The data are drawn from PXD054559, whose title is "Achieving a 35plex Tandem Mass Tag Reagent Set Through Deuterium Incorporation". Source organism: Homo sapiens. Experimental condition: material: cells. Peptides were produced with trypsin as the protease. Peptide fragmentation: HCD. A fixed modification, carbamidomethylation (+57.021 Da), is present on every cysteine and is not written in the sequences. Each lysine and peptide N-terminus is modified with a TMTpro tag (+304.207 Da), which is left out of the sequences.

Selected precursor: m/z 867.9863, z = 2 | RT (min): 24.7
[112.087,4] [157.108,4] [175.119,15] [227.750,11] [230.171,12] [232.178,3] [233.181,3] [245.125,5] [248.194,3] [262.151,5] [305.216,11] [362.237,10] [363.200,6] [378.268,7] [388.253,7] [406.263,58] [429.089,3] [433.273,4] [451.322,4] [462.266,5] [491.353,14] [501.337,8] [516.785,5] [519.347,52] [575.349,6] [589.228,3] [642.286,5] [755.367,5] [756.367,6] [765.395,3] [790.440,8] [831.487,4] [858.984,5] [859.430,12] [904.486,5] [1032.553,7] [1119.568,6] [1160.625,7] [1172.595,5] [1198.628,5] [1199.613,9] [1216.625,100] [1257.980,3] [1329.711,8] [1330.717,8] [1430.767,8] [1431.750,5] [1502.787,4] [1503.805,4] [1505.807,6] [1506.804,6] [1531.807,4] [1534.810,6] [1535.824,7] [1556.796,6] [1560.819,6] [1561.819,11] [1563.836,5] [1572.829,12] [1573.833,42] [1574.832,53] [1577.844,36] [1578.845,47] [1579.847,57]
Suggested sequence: TIPSQNSQIVTSR (confidence 99%)
Precursor error: -0.9 ppm | Intensity explained: 47% | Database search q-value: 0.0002 | Species: Homo sapiens | Residues the ladder does not order: S4-Q5
Peaks accounted for: 112.087 (R-17 immonium); 157.108 (y1-18); 175.119 (y1); 245.125 (y2-17); 262.151 (y2); 305.216 (intact tag); 363.200 (y3); 378.268 (a1); 406.263 (b1); 462.266 (y4); 491.353 (a2); 501.337 (b2-18); 519.347 (b2); 575.349 (y5); 642.286 (internal PSQNSQ); 790.440 (y7); 831.487 (b5); 858.984 (p-18(2+)); 904.486 (y8); 1032.553 (b7); 1119.568 (y10); 1160.625 (b8); 1198.628 (y11-18); 1199.613 (y11-17); 1216.625 (y11); 1329.711 (y12); 1330.717 (y12 13C)